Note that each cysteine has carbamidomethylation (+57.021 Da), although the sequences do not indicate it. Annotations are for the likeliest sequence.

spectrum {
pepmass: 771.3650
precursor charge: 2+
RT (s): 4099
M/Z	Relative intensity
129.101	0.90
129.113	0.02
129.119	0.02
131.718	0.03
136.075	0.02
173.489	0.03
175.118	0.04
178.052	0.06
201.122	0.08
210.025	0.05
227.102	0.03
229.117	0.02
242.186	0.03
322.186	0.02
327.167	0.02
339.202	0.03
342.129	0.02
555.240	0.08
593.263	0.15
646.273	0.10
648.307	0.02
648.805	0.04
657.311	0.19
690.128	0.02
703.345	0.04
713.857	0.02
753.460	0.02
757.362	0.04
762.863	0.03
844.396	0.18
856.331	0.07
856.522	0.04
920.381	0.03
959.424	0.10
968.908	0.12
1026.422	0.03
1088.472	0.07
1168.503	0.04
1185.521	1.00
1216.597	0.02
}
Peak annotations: 175.118: y1, 322.186: y2, 757.362: y6, 844.396: y7, 959.424: y8, 1088.472: y9, 1185.521: y10, 593.263: y10^2, 657.311: y11^2, 713.857: y12^2, 229.117: b2, 1168.503: y10-NH3, 648.307: y11-H2O^2, 648.805: y11-NH3^2, 339.202: b3-H2O, 201.122: a2, 762.863: precursor-NH3^2, 227.102: int. PE, 242.186: int. LK, 342.129: int. PED, 129.113: Imm-R, 136.075: Imm-Y
Best candidate: DLKPEDSGTYNFR
Probability correct: 0.99
Other contenders: none
Elemental formula: C67H100N18O24
Theoretical neutral mass: 1540.7158 Da
Matched intensity: 57%
Cleavages seen: 9 of 12
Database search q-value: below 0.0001
Source protein: Sialoadhesin (Siglec1, Q62230)
Location: 104-116
Protein's organism: Mus musculus
Precursor neutral mass: 1540.715 Da
Order not fixed by the main ion series: G8-N11

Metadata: The biological source of the sample is Mus musculus. Digestion protease: trypsin. Measured on Orbitrap Fusion Lumos (HCD).